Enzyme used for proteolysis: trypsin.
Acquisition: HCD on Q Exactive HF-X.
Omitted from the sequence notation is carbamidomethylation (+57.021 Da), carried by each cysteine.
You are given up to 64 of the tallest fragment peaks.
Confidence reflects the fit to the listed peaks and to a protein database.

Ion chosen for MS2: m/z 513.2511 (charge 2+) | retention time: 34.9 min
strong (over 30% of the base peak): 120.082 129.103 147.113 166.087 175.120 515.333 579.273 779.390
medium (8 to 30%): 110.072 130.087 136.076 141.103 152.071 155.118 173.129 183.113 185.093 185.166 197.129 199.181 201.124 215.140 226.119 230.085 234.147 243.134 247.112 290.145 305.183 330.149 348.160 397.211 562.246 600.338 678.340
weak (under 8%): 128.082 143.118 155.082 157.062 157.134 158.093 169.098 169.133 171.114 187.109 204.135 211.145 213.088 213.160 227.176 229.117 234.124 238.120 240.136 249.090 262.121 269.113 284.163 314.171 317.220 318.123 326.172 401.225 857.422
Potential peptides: {"VM(ox)TVPFCR": "99%"}
Formula: C44H72N12O12S2; Monoisotopic mass: 1024.4834 Da; Share of listed intensity explained: 38%; Bond coverage: 4 of 7
Assignments: 175.120 is y1, 579.273 is y4, 678.340 is y5, 779.390 is y6, 247.112 is b2, 348.160 is b3, 158.093 is y1-NH3, 318.123 is y2-NH3, 562.246 is y4-NH3, 183.113 is b2-CH4SO, 284.163 is b3-CH4SO, 330.149 is b3-H2O, 120.082 is imm(F)